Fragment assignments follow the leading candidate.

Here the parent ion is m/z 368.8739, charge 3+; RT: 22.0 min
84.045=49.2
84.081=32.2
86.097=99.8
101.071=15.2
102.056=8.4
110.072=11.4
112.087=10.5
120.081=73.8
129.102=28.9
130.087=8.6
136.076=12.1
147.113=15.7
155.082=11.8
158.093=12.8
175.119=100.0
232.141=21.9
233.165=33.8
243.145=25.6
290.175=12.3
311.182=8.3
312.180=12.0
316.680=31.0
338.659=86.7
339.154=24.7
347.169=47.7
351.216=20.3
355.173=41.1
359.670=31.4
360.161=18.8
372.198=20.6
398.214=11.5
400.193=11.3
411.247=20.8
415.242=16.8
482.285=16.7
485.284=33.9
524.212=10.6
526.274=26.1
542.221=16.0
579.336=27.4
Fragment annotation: 84.045 immonium Q-NH3 | 101.071 immonium Q | 110.072 immonium H | 112.087 immonium R-NH3 | 158.093 y1-NH3+ | 175.119 y1+ | 290.175 y5++ | 311.182 b2+ | 312.180 y2+ | 398.214 b3+ | 411.247 y3+ | 482.285 y4+ | 526.274 b4+ | 579.336 y5+
Candidate: (cam)-RPSQPAVHR
Confidence in the match: 65%

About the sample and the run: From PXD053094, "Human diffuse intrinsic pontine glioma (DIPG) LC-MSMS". Organism(s): Homo sapiens. The sample: material: anti-Flag immunoprecipitate from whole-cell lysate; extract: Flag affinity pull-down, SDS-PAGE gel bands. enzyme=trypsin. Which instrument and fragmentation? Q Exactive HF and HCD.